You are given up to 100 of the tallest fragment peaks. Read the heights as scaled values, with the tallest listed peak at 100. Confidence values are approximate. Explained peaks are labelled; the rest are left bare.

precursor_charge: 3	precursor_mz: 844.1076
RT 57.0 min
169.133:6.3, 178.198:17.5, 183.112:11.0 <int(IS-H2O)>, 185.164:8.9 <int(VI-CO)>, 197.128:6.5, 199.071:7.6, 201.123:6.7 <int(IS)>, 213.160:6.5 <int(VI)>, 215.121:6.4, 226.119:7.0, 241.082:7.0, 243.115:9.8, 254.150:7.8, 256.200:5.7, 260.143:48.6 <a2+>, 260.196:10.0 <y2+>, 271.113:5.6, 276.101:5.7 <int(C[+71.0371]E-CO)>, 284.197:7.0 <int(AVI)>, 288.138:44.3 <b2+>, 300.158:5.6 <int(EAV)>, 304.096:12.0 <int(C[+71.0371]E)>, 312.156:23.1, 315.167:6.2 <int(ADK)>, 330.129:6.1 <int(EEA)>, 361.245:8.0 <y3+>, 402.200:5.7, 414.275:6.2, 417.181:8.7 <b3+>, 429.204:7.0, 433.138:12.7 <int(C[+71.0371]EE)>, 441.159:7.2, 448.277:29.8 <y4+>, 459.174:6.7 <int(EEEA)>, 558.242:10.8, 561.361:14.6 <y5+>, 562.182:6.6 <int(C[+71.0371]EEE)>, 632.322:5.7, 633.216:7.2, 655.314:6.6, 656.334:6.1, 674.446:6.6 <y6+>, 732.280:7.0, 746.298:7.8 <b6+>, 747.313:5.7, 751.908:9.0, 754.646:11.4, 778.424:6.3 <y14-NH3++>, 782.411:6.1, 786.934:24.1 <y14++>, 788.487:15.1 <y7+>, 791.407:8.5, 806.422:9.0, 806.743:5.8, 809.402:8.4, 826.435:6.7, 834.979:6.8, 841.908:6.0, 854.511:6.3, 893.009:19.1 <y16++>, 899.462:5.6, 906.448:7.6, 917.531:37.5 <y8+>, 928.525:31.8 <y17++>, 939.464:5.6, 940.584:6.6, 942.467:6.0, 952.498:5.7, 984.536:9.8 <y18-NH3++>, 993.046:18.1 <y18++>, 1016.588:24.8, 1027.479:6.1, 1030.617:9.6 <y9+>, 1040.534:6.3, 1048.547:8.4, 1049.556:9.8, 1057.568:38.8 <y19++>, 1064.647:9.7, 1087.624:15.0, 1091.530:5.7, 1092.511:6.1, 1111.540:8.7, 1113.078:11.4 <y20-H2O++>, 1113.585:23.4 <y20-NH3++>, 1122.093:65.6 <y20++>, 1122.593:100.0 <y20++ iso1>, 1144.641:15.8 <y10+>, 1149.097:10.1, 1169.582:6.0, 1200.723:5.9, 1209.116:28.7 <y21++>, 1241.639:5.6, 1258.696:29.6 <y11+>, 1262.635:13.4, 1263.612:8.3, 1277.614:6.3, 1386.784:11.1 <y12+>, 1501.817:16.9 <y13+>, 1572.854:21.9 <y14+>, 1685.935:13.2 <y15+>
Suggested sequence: LC[+71.0371]EEEAVIADKNNIENLISTLK (prob. 0.90)
PTMs: propionamide on C2
Formula: C108H184N28O39S
Monoisotopic mass: 2529.2996 Da
Precursor error: +0.5 ppm
Explained intensity: 64%
Backbone bonds with an ion: 20 of 21
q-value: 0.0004

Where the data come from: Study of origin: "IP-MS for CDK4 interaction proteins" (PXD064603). The sample was prepared from Homo sapiens. Experimental condition: strain: HEK-293T; material: cells; genotype: Flag-CDK4 overexpression; treatment: anti-Flag immunoprecipitation; time: 48 h after transfection; extract: Flag M2-agarose pull-down, SDS-PAGE. Protease for the digest: trypsin. Measured on Orbitrap Fusion Lumos (HCD).